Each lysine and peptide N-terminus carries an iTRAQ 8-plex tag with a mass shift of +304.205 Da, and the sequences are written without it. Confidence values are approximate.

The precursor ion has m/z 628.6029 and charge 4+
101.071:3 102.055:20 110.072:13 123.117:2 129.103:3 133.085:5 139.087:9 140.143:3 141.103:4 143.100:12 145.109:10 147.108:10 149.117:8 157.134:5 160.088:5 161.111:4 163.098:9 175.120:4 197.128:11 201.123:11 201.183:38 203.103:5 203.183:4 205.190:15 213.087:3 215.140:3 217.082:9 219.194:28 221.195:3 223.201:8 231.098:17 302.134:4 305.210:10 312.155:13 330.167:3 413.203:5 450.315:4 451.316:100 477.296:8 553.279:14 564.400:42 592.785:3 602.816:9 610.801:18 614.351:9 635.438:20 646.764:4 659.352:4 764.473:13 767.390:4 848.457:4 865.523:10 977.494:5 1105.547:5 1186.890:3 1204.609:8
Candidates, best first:
- TAHSFEQVLTDITEAIK	99%
Mods: only the fixed ones
Calculated monoisotopic mass: 2510.3842 Da
Error: -0.7 ppm
Intensity explained: 56%
Cleavages seen: 13 of 16
Labelled peaks: y1 at 451.316, y2 at 564.400, y3 at 635.438, immonium E at 102.055, internal-TE at 231.098, b7++ at 553.279, immonium H at 110.072, y4 at 764.473, y5 at 865.523, tag ion at 305.210, internal-TD at 217.082, b8++ at 602.816, b3 at 614.351, b8 at 1204.609, b2 at 477.296, internal-TE-CO at 203.103, b6 at 977.494, b7 at 1105.547, internal-TEA at 302.134, b9++ at 659.352, b11++ at 767.390, b5 at 848.457, internal-TE-H2O at 213.087, immonium Q at 101.071

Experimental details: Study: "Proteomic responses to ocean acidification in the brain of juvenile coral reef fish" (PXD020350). The material is from Acanthochromis polyacanthus. enzyme=trypsin. Data were collected on Q Exactive HF.